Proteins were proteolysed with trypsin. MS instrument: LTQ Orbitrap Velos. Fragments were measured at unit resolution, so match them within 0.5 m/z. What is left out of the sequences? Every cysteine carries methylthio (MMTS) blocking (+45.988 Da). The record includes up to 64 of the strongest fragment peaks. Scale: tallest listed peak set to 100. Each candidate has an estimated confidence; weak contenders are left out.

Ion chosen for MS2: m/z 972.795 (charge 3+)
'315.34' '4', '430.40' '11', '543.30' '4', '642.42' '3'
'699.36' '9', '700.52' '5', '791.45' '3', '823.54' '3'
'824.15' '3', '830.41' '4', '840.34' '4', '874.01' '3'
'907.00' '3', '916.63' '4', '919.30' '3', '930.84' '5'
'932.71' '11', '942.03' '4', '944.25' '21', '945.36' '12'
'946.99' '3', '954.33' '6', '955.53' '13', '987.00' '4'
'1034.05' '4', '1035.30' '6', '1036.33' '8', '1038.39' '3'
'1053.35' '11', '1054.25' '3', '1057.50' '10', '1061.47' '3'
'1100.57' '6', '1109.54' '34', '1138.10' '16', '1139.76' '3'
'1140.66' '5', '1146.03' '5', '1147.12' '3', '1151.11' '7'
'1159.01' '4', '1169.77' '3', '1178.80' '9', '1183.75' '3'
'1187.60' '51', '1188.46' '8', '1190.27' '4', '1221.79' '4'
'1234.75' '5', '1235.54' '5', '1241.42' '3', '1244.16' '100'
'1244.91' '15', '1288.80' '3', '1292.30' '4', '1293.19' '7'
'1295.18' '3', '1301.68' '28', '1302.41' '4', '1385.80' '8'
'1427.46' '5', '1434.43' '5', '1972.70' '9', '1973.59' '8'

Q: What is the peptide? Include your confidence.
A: EGVGNYGYNVSTGEFGDLINMGVLDPAK
Assignment confidence: almost certain, 99%

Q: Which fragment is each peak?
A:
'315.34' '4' ?, '430.40' '11' ?, '543.30' '4' y5, '642.42' '3' y6
'699.36' '9' y7, '700.52' '5' y7 M+1, '791.45' '3' ?, '823.54' '3' ?
'824.15' '3' ?, '830.41' '4' y8, '840.34' '4' b8, '874.01' '3' b17 2+
'907.00' '3' ?, '916.63' '4' ?, '919.30' '3' ?, '930.84' '5' ?
'932.71' '11' y18 2+, '942.03' '4' ?, '944.25' '21' y9, '945.36' '12' y9 M+1
'946.99' '3' ?, '954.33' '6' b9, '955.53' '13' ?, '987.00' '4' b19 2+
'1034.05' '4' ?, '1035.30' '6' ?, '1036.33' '8' b10-NH3, '1038.39' '3' ?
'1053.35' '11' b10, '1054.25' '3' b10 M+1, '1057.50' '10' y10, '1061.47' '3' ?
'1100.57' '6' b21-H2O 2+, '1109.54' '34' b21 2+, '1138.10' '16' b22 2+, '1139.76' '3' ?
'1140.66' '5' ?, '1146.03' '5' ?, '1147.12' '3' ?, '1151.11' '7' ?
'1159.01' '4' ?, '1169.77' '3' ?, '1178.80' '9' b23-H2O 2+, '1183.75' '3' ?
'1187.60' '51' b23 2+, '1188.46' '8' ?, '1190.27' '4' ?, '1221.79' '4' ?
'1234.75' '5' ?, '1235.54' '5' ?, '1241.42' '3' b12, '1244.16' '100' b24 2+
'1244.91' '15' ?, '1288.80' '3' ?, '1292.30' '4' ?, '1293.19' '7' ?
'1295.18' '3' ?, '1301.68' '28' b25 2+, '1302.41' '4' ?, '1385.80' '8' b27 2+
'1427.46' '5' b14, '1434.43' '5' ?, '1972.70' '9' b19, '1973.59' '8' b19 M+1

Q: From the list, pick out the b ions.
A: b8, b9, b10, b12, b14, b17, b19, b21, b22, b23, b24, b25 and b27.

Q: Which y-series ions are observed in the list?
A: y5, y6, y7, y8, y9, y10 and y18.

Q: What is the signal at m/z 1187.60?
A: m/z 1187.60 is b23 2+: the first 23 residues (EGVGNYGYNVSTGEFGDLINMGV), charge 2+.